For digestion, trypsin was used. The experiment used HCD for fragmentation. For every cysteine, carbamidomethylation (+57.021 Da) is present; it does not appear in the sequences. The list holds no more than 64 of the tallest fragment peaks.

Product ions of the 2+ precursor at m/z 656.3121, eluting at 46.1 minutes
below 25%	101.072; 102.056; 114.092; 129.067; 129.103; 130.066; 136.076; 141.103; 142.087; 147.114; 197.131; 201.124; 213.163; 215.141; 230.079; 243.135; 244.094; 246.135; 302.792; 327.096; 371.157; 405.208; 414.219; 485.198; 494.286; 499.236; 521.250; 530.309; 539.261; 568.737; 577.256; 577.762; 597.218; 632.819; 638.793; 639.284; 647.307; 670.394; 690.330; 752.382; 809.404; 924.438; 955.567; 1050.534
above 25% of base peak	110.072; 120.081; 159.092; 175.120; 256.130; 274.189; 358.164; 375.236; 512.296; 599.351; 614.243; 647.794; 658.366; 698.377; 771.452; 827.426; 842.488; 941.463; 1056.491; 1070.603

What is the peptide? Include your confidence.
[Formyl]-LNDNEWHTVR
Conf.: 0.90

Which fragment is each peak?
E immonium 102.06, H immonium 110.07, a1 114.09, b1 142.09, W immonium 159.09, y1 175.12, internal-TV 201.12, internal-ND 230.08, internal-NE 244.09, b2 256.13, y2 274.19, b3 371.16, y3 375.24, y6-H2O²⁺ 405.21, b4 485.20, y4-H2O 494.29, y4 512.30, y9-NH3²⁺ 577.26, y9-NH3²⁺ 13C 577.76, b5-NH3 597.22, b5 614.24, prec-H2O²⁺ 647.31, prec-NH3²⁺ 647.79, y5 698.38, y6-H2O 809.40, y6 827.43, y7-NH3 924.44, y7 941.46, y8 1056.49

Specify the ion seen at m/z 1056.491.
m/z 1056.491 is due to y8, that is, the last 8 residues (DNEWHTVR), charge 1+.

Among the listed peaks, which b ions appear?
b1, b2, b3, b4 and b5.

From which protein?
Neurexin-3 (Nrxn3, Q6P9K9, Mus musculus), residues 771 to 780; the same sequence is also encoded elsewhere (other genes: 10).

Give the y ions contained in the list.
y1, y2, y3, y4, y5, y6, y7 and y8.